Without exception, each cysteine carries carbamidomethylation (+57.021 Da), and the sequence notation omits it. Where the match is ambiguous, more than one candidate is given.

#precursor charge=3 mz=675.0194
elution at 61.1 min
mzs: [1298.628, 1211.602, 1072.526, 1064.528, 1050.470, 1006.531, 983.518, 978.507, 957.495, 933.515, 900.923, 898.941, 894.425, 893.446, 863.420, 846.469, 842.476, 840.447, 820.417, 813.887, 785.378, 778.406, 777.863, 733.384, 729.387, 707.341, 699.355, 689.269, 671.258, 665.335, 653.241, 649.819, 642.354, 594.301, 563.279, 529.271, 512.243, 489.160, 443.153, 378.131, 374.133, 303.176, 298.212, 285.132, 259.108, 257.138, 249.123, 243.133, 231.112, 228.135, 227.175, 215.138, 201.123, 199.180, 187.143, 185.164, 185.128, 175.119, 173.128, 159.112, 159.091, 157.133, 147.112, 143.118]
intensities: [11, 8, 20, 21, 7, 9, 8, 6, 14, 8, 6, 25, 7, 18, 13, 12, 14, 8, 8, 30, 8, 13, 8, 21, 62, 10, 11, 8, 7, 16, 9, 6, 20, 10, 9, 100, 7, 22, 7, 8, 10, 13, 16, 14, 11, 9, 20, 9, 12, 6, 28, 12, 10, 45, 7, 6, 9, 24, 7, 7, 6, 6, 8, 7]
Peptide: IIAVGGDVGEEHLGLSSVDR
Reliability: 99%
Modifications: none; Elemental formula: C86H143N25O31; Calculated mass: 2022.0382 Da; Matched intensity: 32%; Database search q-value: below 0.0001; Neutral mass: 2022.036 Da; Residues whose order the peaks leave open: G6-D7, G9-E11, G14-L15, S16-D19
Annotation: y1 (175.119), a2 (199.180), b2 (227.175), internal AVG (228.135), b3 (298.212), y5 (563.279), y12++ (649.819), b14-H2O++ (665.335), y13++ (699.355), y7 (733.384), y15++ (785.378), y16++ (813.887), y8 (846.469), y17++ (863.420), y18++ (898.941), y9 (983.518), y12 (1298.628)
Apparently also in the isolation window: EFDDLSIPEQR [z=2] - y2 (303.176), y4 (529.271), y5 (642.354), y6 (729.387), y7 (842.476), y8 (957.495), y9 (1072.526)

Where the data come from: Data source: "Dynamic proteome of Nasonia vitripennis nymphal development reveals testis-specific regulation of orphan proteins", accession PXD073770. Sample species: Nasonia vitripennis. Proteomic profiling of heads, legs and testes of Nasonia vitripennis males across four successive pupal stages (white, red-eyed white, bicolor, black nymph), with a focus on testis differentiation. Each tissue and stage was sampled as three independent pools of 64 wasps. Peptides were produced with trypsin as the protease. Spectra from Q Exactive HF.